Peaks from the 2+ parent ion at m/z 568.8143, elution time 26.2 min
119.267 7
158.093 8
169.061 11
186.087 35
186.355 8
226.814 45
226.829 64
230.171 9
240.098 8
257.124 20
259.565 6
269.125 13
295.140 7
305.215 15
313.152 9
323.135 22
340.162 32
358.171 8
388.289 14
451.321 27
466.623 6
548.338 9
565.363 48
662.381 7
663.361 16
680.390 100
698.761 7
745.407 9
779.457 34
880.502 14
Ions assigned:
- y1, 451.32
- y2, 565.36
- y3, 680.39
- y4, 779.46
- y5, 880.50
- b2, 186.09
- b3, 257.12
- b4, 358.17
- y2-17, 548.34
- y3-18, 662.38
- y3-17, 663.36
- b2-17, 169.06
- b3-17, 240.10
- b4-18, 340.16
- a2, 158.09
- cleaved tag, 305.22
Proposed sequence: ANATVDNK[+304.2071], firm
Modified residues: a TMTpro tag on K8; Molecular formula: C41[13C]7H82N12[15N]2O17; Theoretical neutral mass: 1135.6158 Da; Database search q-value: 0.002; Protein match: Protein RecA (recA, P62212); Observed mass: 1135.614 Da; Order not fixed by the main ion series: A1-N2

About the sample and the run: enzyme=trypsin. Instrument for these spectra: Orbitrap Fusion Lumos.